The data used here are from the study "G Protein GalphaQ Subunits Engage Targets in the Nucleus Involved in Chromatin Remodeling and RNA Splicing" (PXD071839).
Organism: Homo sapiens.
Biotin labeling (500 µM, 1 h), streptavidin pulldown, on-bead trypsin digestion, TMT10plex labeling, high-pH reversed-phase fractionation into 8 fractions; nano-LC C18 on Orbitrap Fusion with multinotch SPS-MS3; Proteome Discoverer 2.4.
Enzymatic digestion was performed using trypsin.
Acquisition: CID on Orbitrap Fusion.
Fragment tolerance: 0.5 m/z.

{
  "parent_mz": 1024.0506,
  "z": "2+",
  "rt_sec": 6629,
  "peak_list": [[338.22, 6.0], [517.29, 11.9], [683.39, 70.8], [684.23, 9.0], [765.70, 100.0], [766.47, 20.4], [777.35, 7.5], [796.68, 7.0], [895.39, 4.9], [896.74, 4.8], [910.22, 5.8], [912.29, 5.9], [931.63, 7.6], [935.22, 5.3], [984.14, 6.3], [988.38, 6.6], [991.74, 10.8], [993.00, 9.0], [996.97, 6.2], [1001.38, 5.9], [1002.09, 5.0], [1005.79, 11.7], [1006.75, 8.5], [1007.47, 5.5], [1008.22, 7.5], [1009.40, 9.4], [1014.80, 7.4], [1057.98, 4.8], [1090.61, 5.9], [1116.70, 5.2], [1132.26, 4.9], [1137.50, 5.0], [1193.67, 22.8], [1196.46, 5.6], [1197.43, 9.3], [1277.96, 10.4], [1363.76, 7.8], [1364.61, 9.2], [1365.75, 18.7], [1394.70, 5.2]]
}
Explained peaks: 931.63 is y5 | 1116.70 is b8 | 1394.70 is b10 +YD
Putative IDs: {"[+304.2071]-AVGEIVQDYDSDK[+304.2071]": "65%"}